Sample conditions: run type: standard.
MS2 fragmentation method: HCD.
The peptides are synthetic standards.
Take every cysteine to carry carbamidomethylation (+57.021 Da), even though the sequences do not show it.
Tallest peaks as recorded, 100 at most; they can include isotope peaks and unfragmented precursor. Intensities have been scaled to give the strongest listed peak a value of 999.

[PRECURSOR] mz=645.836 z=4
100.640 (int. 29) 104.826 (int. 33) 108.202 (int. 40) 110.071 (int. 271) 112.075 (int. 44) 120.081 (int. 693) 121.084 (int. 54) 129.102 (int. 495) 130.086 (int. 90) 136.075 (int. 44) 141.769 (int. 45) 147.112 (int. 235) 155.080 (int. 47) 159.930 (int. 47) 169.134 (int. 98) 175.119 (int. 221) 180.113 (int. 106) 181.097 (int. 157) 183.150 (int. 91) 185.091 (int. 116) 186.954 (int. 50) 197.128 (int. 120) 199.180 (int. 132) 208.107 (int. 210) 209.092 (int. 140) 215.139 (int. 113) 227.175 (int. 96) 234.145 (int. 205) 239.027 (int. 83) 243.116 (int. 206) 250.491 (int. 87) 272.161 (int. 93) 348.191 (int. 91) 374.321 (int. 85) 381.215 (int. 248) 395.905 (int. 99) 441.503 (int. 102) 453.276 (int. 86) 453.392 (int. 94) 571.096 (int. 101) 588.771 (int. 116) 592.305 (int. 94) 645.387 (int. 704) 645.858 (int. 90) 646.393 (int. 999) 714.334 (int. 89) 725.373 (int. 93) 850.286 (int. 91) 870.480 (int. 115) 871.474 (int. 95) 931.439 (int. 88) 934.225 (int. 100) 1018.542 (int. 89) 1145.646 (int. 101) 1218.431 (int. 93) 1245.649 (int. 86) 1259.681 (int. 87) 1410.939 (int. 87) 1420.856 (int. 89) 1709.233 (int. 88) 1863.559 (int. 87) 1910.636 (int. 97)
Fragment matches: F immonium (120.081); y1-H2O (129.102); H immonium (110.071); y3 (381.215); y1 (147.112); b2-H2O (208.107); y2 (234.145); b2-NH3 (209.092); b11-H2O 2+ (588.771); y7 (870.480); b6-H2O (592.305); int IFS (348.191); y1-NH3 (130.086); F immonium M+1 (121.084)
Call: QPPSISHFGENIKQFFQTIFSK [60%] / other [40%]
Measured neutral mass: 2579.315 Da